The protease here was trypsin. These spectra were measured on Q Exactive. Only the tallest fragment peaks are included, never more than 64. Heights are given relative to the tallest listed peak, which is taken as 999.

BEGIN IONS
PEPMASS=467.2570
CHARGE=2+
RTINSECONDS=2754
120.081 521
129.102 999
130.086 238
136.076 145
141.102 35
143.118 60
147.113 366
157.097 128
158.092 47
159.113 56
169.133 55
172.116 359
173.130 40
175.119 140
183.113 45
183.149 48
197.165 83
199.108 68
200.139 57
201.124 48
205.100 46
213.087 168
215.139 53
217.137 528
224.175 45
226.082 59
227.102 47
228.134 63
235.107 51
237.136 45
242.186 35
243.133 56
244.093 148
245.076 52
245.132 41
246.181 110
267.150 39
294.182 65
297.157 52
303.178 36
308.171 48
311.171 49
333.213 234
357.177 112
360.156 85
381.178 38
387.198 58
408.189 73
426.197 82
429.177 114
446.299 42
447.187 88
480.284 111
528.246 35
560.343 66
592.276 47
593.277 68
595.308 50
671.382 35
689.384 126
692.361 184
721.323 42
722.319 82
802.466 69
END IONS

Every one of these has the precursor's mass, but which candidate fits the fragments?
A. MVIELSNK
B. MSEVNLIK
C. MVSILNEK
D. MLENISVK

MLENISVK (D).

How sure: almost certain, 99%
Fragment ions:
129.102 y1-H2O
217.137 a2
147.113 y1
130.086 y1-NH3
333.213 y3
689.384 y6
357.177 int LEN
246.181 y2
802.466 y7
560.343 y5
215.139 y4-NH3^2
446.299 y4
245.132 b2